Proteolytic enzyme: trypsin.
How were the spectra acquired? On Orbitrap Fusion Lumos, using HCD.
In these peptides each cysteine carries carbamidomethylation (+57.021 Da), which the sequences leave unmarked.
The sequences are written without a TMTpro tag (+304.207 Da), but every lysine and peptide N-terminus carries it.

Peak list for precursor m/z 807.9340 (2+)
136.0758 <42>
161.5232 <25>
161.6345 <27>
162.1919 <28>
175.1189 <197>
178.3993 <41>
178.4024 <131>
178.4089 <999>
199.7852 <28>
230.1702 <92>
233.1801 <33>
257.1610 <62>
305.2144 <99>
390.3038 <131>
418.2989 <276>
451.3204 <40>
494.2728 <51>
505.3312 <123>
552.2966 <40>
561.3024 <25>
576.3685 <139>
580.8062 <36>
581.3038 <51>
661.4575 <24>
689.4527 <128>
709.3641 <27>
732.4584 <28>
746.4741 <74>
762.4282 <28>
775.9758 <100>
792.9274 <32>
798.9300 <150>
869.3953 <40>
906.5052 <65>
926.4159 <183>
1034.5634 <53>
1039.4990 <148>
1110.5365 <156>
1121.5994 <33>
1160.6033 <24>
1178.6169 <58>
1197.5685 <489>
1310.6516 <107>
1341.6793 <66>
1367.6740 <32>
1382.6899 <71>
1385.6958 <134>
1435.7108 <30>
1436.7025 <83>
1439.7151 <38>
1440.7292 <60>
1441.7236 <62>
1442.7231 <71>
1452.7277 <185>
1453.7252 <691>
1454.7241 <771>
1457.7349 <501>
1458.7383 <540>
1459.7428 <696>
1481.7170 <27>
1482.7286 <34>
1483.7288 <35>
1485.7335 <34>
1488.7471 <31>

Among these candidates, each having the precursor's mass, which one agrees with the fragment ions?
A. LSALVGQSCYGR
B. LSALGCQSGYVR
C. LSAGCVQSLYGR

Best fit: B
Series b and y, matched ions: 10 for A, 19 for B and 8 for C.

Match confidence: confident
Annotated peaks:
175.1189  y1
494.2728  y4
581.3038  y5
709.3641  y6
869.3953  y7
926.4159  y8
1039.4990  y9
1110.5365  y10
1197.5685  y11
418.2989  b1
505.3312  b2
576.3685  b3
689.4527  b4
746.4741  b5
906.5052  b6
1034.5634  b7
1121.5994  b8
1178.6169  b9
1341.6793  b10
257.1610  y2-NH3
1160.6033  b9-H2O
390.3038  a1
661.4575  a4
798.9300  parent-H2O^2
136.0758  imm(Y)
305.2144  tag ion